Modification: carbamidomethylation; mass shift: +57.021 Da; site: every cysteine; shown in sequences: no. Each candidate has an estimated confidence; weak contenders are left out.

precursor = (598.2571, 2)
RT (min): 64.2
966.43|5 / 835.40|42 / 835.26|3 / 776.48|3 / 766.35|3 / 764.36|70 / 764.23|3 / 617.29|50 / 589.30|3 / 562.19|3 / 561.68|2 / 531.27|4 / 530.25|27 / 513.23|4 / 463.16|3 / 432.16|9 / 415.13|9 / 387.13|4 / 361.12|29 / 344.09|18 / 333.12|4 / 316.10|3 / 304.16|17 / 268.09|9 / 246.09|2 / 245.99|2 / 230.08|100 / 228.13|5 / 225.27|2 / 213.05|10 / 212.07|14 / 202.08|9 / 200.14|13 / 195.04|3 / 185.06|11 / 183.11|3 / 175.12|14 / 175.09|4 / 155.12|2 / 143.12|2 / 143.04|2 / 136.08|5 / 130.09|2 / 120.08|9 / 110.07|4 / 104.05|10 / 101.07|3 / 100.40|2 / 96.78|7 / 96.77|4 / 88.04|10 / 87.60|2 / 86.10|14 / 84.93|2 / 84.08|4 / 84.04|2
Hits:
1. DNMAFSPEER: 99%
Modified residues: none
Molecular formula: C49H74N14O19S
Monoisotopic mass: 1194.4975 Da
Precursor mass error: +1.8 ppm
Share of listed intensity explained: 77%
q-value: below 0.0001
Organism: Escherichia coli
Neutral mass: 1194.500 Da
Order not shown by the fragments: D1-N2, P7-E8
Labelled peaks: [(84.04, "immonium E-H2O"), (88.04, "a1"), (104.05, "immonium M"), (120.08, "immonium F"), (175.12, "y1"), (202.08, "a2"), (212.07, "b2-H2O"), (213.05, "b2-NH3"), (230.08, "b2"), (246.09, "internal NM"), (304.16, "y2"), (333.12, "a3"), (344.09, "b3-NH3"), (361.12, "b3"), (415.13, "b4-NH3"), (432.16, "b4"), (513.23, "y4-NH3"), (530.25, "y4"), (617.29, "y5"), (764.36, "y6"), (835.40, "y7"), (966.43, "y8")]

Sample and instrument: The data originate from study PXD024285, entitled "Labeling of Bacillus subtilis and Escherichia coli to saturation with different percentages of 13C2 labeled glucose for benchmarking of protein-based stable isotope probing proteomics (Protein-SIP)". Species listed for the study: Escherichia coli and Bacillus subtilis subsp. subtilis 6051-HGW. The sample: strain: K12; material: cells; medium: M9 minimal medium with glucose; treatment: glucose-2-13C labeling; dose: 0% 13C2 glucose (natural abundance). The peptides come from proteins digested with trypsin. The measurements used Q Exactive Plus as the mass spectrometer and HCD for fragmentation.